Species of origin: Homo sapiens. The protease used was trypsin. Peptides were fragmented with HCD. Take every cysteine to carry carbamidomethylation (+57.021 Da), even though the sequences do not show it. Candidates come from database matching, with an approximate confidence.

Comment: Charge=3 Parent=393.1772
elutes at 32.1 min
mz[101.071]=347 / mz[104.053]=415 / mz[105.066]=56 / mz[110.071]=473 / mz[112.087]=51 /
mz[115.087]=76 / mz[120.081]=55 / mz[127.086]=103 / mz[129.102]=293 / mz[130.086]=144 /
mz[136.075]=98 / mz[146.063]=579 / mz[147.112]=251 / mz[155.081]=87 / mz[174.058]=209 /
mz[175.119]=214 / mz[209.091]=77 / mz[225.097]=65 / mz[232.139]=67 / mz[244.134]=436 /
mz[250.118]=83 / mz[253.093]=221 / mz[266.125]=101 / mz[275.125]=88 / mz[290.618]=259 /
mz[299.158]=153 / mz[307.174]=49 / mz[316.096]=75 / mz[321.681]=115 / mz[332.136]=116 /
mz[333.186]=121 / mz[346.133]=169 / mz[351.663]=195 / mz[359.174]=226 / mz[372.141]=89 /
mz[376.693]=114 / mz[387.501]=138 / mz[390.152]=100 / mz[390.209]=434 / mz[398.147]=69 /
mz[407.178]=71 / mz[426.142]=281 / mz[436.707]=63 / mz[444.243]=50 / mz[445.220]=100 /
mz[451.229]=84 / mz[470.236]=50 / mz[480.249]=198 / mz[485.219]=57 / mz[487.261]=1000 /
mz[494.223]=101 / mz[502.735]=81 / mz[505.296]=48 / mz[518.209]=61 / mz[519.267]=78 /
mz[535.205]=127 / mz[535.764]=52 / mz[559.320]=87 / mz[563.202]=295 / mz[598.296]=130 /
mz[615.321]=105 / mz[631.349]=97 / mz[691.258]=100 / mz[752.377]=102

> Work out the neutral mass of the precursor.
Neutral mass: 1176.510 Da; formula: (m/z − 1.00728) × 3.

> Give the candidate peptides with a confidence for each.
1. (+42.01)-MDHHQPGTGR	firm

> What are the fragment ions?
101.07 -> imm(Q), 104.05 -> imm(M), 110.07 -> imm(H), 112.09 -> imm(R-NH3), 127.09 -> PG-CO internal, 146.06 -> a1, 155.08 -> PG internal, 174.06 -> b1, 175.12 -> y1, 225.10 -> DH-CO internal, 232.14 -> y2, 244.13 -> y5++, 253.09 -> DH internal, 266.13 -> HQ internal, 275.13 -> HH internal, 299.16 -> y6-H2O++, 333.19 -> y3, 346.13 -> b5++, 376.69 -> y7++, 387.50 -> p-NH3+++, 390.15 -> DHH internal, 390.21 -> y4, 398.15 -> a3, 426.14 -> b3, 436.71 -> y8-NH3++, 445.22 -> y8++, 470.24 -> y5-NH3, 487.26 -> y5, 494.22 -> y9-NH3++, 502.74 -> y9++, 518.21 -> DHHQ internal, 535.21 -> a4, 563.20 -> b4, 598.30 -> y6-NH3, 615.32 -> y6, 691.26 -> b5, 752.38 -> y7